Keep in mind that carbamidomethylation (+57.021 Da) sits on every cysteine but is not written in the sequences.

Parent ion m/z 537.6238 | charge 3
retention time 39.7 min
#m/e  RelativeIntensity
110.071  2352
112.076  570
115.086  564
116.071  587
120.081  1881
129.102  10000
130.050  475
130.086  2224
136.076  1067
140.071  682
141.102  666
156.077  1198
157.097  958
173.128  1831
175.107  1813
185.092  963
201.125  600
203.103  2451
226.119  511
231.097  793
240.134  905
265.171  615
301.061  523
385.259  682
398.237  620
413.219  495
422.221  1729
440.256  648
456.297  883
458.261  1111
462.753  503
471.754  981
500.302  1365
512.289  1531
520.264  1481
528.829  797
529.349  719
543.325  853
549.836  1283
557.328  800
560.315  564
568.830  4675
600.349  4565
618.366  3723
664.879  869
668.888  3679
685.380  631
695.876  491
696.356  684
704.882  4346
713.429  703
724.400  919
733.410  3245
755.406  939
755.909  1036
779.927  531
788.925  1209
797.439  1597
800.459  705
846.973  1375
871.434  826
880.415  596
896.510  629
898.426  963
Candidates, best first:
1. TTSTRTYSLGSALRP: 99%
Molecular formula: C68H115N21O24 | Theoretical neutral mass: 1609.8424 Da | Bonds covered: 9 of 14 | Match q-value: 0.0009 | Observed mass: 1609.850 Da | Order not shown by the fragments: S3-Y7, L13-R14
Fragment annotation:
  600.349 y6
  704.882 y13 2+
  203.103 b2
  175.107 a2
  136.076 Imm-Y
  755.909 y14 2+ 13C
  185.092 b2-H2O
  898.426 b8
  755.406 y14 2+
  456.297 y4
  543.325 y5
  800.459 y8
  713.429 y7
  385.259 y3
  880.415 b8-H2O
  116.071 y1
  695.876 y13-H2O 2+

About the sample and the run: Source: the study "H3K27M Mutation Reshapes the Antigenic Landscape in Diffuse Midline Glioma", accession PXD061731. Sample organism: Homo sapiens. Conditions of this sample: strain: BT245; material: cells; genotype: H3K27M knockout (mutant H3F3A allele disrupted); health: diffuse midline glioma, H3K27-altered; treatment: untreated; medium: tumour stem medium; extract: HLA class I immunoprecipitation (W6/32). Protease digestion: not performed. Instrument and fragmentation method: Orbitrap Exploris 480, HCD.